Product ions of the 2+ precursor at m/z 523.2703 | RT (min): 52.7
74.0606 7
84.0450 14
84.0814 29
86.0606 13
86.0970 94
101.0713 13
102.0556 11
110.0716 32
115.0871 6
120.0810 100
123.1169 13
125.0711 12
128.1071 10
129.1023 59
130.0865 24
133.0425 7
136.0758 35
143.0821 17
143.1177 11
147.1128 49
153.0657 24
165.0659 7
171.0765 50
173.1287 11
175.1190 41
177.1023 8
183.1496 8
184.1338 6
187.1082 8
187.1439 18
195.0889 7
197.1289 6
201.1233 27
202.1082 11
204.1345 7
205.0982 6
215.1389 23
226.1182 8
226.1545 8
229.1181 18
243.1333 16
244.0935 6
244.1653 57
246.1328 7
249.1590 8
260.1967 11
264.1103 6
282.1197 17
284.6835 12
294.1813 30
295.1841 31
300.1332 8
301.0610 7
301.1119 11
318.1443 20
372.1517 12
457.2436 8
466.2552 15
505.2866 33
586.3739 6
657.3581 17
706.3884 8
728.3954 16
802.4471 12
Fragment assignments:
147.1128  y1 +K
244.1653  y2 +P
657.3581  y6
728.3954  y7 +A
171.0765  b2 +[Acetyl]-AG
318.1443  b3 +F
129.1023  y1-H2O
130.0865  y1-NH3
226.1545  y2-H2O
153.0657  b2-H2O
300.1332  b3-H2O
86.0606  a1
143.0821  a2
244.0935  int AGD
301.1119  int GDQ
372.1517  int AGDQ
84.0450  imm. Q-NH3
84.0814  imm. K-NH3
86.0970  imm. L/I
101.0713  imm. Q
120.0810  imm. F
Top hit: [Acetyl]-AGFAGDQIPK, 85%
Chemical formula: C47H72N12O15
Matched intensity: 52%
Backbone bonds with an ion: 5 of 9
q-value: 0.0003
Neutral mass: 1044.526 Da
Stretches of unproven order: A1-G2, G5-I8

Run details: Species of origin: Mus musculus. Sample conditions: strain: C57BL/6; material: jejunum enterocytes. The sample was digested using trypsin. Spectra were acquired by HCD fragmentation.